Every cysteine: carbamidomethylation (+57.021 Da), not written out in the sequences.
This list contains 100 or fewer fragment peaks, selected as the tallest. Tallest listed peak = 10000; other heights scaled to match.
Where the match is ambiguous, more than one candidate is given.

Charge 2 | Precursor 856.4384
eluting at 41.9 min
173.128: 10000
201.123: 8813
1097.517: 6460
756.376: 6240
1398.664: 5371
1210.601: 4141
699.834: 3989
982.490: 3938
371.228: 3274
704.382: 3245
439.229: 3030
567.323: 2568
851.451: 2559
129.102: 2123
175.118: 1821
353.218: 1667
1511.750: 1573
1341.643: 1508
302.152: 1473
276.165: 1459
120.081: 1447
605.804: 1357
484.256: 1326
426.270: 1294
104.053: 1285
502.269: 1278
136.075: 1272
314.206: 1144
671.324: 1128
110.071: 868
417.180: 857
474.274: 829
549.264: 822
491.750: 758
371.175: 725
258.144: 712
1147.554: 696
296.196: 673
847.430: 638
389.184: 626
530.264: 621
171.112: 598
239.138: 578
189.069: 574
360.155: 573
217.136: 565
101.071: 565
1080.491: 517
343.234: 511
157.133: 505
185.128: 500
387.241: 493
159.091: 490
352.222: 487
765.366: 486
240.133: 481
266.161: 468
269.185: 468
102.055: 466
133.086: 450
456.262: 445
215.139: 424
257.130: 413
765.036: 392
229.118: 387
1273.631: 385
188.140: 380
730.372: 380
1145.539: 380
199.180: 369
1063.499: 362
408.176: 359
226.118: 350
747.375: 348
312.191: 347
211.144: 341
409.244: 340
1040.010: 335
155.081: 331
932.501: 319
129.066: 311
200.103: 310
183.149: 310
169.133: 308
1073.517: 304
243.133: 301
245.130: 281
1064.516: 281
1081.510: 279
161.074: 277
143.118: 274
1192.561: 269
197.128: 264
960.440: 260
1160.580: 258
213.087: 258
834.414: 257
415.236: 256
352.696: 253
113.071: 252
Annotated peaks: 175.118 y1+; 276.165 y2+; 439.229 y3+; 567.323 y4+; 704.382 y5+; 851.451 y6+; 982.490 y7+; 491.750 y7++; 1097.517 y8+; 549.264 y8++; 1210.601 y9+; 605.804 y9++; 1341.643 y10+; 671.324 y10++; 1398.664 y11+; 699.834 y11++; 1511.750 y12+; 756.376 y12++; 201.123 b2+; 314.206 b3+; 371.228 b4+; 502.269 b5+; 730.372 b7+; 1145.539 b10+; 1273.631 b11+; 1080.491 y8-NH3+; 747.375 y12-H2O++; 296.196 b3-H2O+; 353.218 b4-H2O+; 484.256 b5-H2O+; 173.128 a2+; 343.234 a4+; 474.274 a5+; 847.430 precursor-H2O++; 143.118 int. IG-CO; 161.074 int. GM-CO; 171.112 int. IG; 189.069 int. GM; 217.136 int. MI-CO; 229.118 int. ID; 245.130 int. MI; 266.161 int. HK; 302.152 int. IGM; 360.155 int. MID; 415.236 int. IIGM; 417.180 int. GMID; 104.053 M immonium; 110.071 H immonium; 120.081 F immonium; 136.075 Y immonium
Peptide call: SIIGMIDMFHKYTR
Estimated confidence: confident, 99%
Mods: none
Monoisotopic mass: 1710.8586 Da
Error: +2.1 ppm
Explained intensity: 81%
Cleavages seen: 12 of 13
Neutral mass: 1710.862 Da
Residues whose order the peaks leave open: S1-I2

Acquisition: Sample origin: Homo sapiens. The peptides result from digestion with trypsin. Fragmentation type: HCD.